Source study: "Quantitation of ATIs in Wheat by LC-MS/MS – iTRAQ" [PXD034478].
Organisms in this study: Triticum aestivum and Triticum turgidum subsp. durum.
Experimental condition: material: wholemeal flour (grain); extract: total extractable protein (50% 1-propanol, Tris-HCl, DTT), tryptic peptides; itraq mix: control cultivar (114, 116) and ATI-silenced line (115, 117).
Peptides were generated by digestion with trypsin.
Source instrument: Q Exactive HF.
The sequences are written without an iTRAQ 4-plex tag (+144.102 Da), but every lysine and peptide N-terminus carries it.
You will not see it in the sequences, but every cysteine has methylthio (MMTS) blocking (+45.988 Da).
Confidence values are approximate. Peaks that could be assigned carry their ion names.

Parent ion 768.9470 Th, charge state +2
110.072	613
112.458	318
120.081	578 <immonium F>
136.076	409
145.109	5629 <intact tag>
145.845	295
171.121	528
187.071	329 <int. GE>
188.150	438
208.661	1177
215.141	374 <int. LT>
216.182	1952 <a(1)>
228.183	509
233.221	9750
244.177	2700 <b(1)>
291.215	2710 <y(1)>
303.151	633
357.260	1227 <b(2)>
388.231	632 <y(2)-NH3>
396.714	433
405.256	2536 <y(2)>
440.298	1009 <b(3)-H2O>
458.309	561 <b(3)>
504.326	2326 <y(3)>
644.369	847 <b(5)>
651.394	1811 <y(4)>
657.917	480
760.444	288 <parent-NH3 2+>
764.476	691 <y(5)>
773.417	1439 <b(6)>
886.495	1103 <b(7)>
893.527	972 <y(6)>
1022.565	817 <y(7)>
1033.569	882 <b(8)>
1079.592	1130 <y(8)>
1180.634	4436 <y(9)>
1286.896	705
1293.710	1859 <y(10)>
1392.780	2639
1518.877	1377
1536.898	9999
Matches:
#1 VLTGEELFVNK	0.99
Modified residues: only the fixed ones
Formula: C65[13C]6H117N15[15N]2O20
Error: -0.5 ppm
Share of listed intensity explained: 56%
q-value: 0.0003
Neutral mass: 1535.879 Da
Stretches of unproven order: none